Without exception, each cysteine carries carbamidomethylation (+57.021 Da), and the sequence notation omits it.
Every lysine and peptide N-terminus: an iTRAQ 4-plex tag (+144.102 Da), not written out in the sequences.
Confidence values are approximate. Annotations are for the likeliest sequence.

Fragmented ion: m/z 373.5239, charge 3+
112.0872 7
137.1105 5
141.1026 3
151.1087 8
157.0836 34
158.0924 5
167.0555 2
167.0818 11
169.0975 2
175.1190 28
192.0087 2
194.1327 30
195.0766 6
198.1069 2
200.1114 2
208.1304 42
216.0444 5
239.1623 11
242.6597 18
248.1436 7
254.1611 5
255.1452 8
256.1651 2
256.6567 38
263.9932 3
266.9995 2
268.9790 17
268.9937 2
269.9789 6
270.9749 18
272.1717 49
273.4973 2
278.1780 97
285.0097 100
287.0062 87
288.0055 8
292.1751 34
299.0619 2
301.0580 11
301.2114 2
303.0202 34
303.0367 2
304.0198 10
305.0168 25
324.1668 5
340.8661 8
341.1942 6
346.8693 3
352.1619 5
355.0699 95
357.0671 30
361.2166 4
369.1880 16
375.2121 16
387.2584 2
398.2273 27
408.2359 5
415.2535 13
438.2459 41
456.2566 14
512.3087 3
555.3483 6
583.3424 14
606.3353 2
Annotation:
m/z 175.1190: y1+ +R
m/z 272.1717: y2+ +P
m/z 301.2114: b1+ +R
m/z 151.1087: b1++
m/z 415.2535: b2+ +N
m/z 208.1304: b2++
m/z 512.3087: b3+ +P
m/z 256.6567: b3++
m/z 583.3424: b4+ +A
m/z 292.1751: b4++
m/z 158.0924: y1-NH3+
m/z 254.1611: y2-H2O+
m/z 255.1452: y2-NH3+
m/z 341.1942: y3-H3PO4+
m/z 438.2459: y4-H3PO4+
m/z 606.3353: y6-H3PO4+
m/z 398.2273: b2-NH3+
m/z 248.1436: b3-NH3++
m/z 375.2121: b6-H3PO4++
m/z 387.2584: a2+
m/z 555.3483: a4+
m/z 340.8661: parent-H3PO4+++
m/z 112.0872: R-NH3 immonium
ID: RNPAPS(ph)PR, confident
Mods: phosphorylation on S6; Calculated monoisotopic mass: 1117.5515 Da; Backbone bonds with an ion: 6 of 7; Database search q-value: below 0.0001; Organism: Mus musculus; Observed mass: 1117.550 Da

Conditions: Organism(s): Mus musculus. Peptides were generated by digestion with trypsin. The experiment used Q Exactive as its mass spectrometer.